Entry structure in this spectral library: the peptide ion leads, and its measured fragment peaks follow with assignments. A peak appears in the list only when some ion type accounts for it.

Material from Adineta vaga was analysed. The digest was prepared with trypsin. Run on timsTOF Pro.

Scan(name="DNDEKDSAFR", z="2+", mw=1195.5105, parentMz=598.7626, peaks={230.079: (19, "b2"), 322.189: (19, "y2"), 328.081: (30, "b3-NH3"), 345.103: (34, "b3"), 362.194: (15, "y6++"), 426.716: (19, "y7++"), 446.152: (11, "a4"), 456.135: (15, "b4-H2O"), 462.246: (15, "y4-H2O"), 474.148: (25, "b4"), 480.257: (151, "y4"), 577.268: (23, "y5-H2O"), 589.753: (90, "parent-H2O++"), 595.286: (332, "y5"), 699.261: (15, "b6-H2O"), 700.242: (10, "b6-NH3"), 706.355: (15, "y6-NH3"), 717.273: (55, "b6"), 723.381: (223, "y6"), 834.406: (35, "y7-H2O"), 852.420: (118, "y7"), 949.433: (20, "y8-H2O"), 967.449: (153, "y8"), 1064.469: (37, "y9-NH3"), 1081.493: (166, "y9"), 1196.521: (999, "parent")})
How sure: almost certain, 99%

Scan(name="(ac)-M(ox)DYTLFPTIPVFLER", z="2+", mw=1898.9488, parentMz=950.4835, peaks={305.077: (62, "b2"), 417.239: (73, "y3"), 468.151: (75, "b3"), 551.184: (523, "b4-H2O"), 569.193: (278, "b4"), 609.847: (106, "y10++"), 664.264: (875, "b5-H2O"), 682.276: (62, "b5"), 760.431: (331, "y6"), 829.344: (234, "b6"), 1071.615: (999, "y9"), 1218.687: (281, "y10")})
How sure: almost certain, 99%

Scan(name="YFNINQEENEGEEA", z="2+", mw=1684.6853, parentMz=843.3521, peaks={311.140: (182, "b2"), 316.114: (163, "EGE internal"), 330.130: (145, "y3-H2O"), 405.163: (240, "y4"), 425.183: (999, "b3"), 430.159: (178, "ENEG internal"), 445.159: (149, "EGEE internal"), 510.272: (487, "a4"), 534.205: (309, "y5"), 538.267: (748, "b4"), 630.238: (203, "y6-H2O"), 648.247: (393, "y6"), 652.309: (561, "b5"), 763.341: (371, "b6-NH3"), 777.290: (253, "y7"), 780.369: (865, "b6"), 881.411: (129, "a7"), 892.382: (316, "b7-NH3"), 906.335: (302, "y8"), 909.412: (486, "b7"), 1021.427: (268, "b8-NH3"), 1038.453: (498, "b8"), 1135.465: (187, "b9-NH3"), 1148.434: (253, "y10"), 1152.493: (379, "b9"), 1264.516: (357, "b10-NH3"), 1281.539: (793, "b10"), 1321.532: (167, "b11-NH3"), 1338.560: (334, "b11"), 1467.601: (328, "b12")})
How sure: almost certain, 99%

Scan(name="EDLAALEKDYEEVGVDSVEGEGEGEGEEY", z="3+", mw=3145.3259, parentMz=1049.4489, peaks={293.114: (150, "y2-H2O"), 311.126: (104, "y2"), 497.187: (108, "y4"), 500.236: (145, "b5"), 613.316: (272, "b6"), 626.232: (110, "y5"), 639.307: (205, "b11++"), 683.255: (462, "y6"), 742.363: (102, "b7"), 812.297: (131, "y7"), 869.316: (500, "y8"), 1055.379: (514, "y10"), 1148.551: (175, "b10"), 1184.423: (421, "y11"), 1370.529: (98, "y13"), 1406.638: (999, "b12"), 1477.705: (106, "a13"), 1485.550: (158, "y14"), 1487.695: (93, "b13-H2O"), 1505.699: (573, "b13"), 1562.725: (679, "b14"), 1641.653: (147, "y16"), 1661.791: (388, "b15"), 1776.818: (368, "b16"), 1845.842: (280, "b17-H2O"), 1863.856: (302, "b17"), 1944.903: (459, "b18-H2O"), 1962.912: (119, "b18"), 2073.947: (172, "b19-H2O"), 2091.960: (677, "b19"), 2148.980: (181, "b20"), 2260.013: (99, "b21-H2O"), 2278.031: (500, "b21"), 2464.086: (355, "b23"), 2650.148: (290, "b25"), 2836.222: (485, "b27"), 2947.244: (122, "b28-H2O"), 2965.265: (353, "b28")})
How sure: almost certain, 99%